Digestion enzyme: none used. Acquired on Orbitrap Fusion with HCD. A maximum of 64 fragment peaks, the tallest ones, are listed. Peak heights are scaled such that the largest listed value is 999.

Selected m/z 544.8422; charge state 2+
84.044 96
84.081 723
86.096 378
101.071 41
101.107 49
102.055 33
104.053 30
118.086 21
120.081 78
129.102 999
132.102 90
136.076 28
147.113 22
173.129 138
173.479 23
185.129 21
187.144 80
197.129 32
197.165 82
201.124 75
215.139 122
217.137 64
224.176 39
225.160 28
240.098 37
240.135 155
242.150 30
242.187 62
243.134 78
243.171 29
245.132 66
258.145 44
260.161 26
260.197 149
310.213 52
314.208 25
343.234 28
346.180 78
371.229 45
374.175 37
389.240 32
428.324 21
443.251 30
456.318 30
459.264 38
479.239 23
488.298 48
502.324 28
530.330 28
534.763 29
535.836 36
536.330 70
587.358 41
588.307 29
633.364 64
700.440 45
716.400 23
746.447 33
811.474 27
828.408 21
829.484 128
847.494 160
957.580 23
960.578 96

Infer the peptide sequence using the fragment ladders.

The neutral mass calculated from the precursor m/z 544.8422 and charge 2+ is 1087.670 Da.

The y series is read from the C-terminus and starts from water plus a proton (19.018):
y1 132.102: +113.084 = L/I
y2 260.197: +128.095 = K
y3 389.240: +129.043 = E
y4 502.324: +113.084 = L/I
y5 633.364: +131.040 = M
y6 746.447: +113.083 = L/I
y7 847.494: +101.047 = T
y8 960.578: +113.084 = L/I
The last y ion falls 128.10 short of MH+, which corresponds to K

Series: b; read from: N-terminus; start: a proton (1.007):
b2 242.187: +241.180 = a gap (could be K + L/I, in either order)
b3 343.234: +101.047 = T
b4 456.318: +113.084 = L/I
b5 587.358: +131.040 = M
b6 700.440: +113.082 = L/I
b7 829.484: +129.044 = E
b8 957.580: +128.096 = K
Last b -> MH+ - H2O (whole peptide): 113.09 = L/I

Answer: the peptide is KLTIMLEKL, with calculated mass 1087.668 Da. Telling L from I takes more than these masses.

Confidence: near certain, 99%
Marked peaks:
y1: 132.102
y2: 260.197
y3: 389.240
y4: 502.324
y5: 633.364
y6: 746.447
y7: 847.494
y8: 960.578
b2: 242.187
b3: 343.234
b4: 456.318
b5: 587.358
b6: 700.440
b7: 829.484
b8: 957.580
y2-NH3: 243.171
y3-H2O: 371.229
b2-H2O: 224.176
b2-NH3: 225.160
b7-H2O: 811.474
a1: 101.107
a4: 428.324
parent-H2O++: 535.836
parent-NH3++: 536.330
TIM internal: 346.180
MLE internal: 374.175
LTIM internal: 459.264
imm E-H2O: 84.044
imm K-NH3: 84.081
imm L/I: 86.096
imm E: 102.055
imm M: 104.053